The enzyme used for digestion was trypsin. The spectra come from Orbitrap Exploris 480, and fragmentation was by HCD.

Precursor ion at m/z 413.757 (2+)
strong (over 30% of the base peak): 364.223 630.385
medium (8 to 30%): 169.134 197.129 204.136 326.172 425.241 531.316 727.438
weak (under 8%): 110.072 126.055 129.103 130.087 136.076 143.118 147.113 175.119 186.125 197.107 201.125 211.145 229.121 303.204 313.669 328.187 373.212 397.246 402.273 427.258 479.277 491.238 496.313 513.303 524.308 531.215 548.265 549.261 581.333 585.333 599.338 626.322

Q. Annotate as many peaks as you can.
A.
| m/z | ion |
|---|---|
| 129.103 | y1-H2O |
| 130.087 | y1-NH3 |
| 147.113 | y1 |
| 169.134 | a2 |
| 186.125 | y2-H2O |
| 197.129 | b2 |
| 201.125 | int(VE-CO) |
| 204.136 | y2 |
| 229.121 | int(VE) |
| 303.204 | y3 |
| 326.172 | int(PVE) |
| 328.187 | int(VEV) |
| 364.223 | y7++ |
| 397.246 | a4 |
| 402.273 | y4 |
| 425.241 | b4 |
| 427.258 | int(VEVV) |
| 496.313 | a5 |
| 513.303 | y5-H2O |
| 524.308 | b5 |
| 531.316 | y5 |
| 581.333 | int(PVEVVG) |
| 630.385 | y6 |
| 727.438 | y7 |

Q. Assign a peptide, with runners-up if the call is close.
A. VPVEVVGK, probability 99%

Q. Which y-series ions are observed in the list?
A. y1, y2, y3, y4, y5, y6 and y7.

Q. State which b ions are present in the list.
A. b2, b4 and b5.

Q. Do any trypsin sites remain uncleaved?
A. None were missed.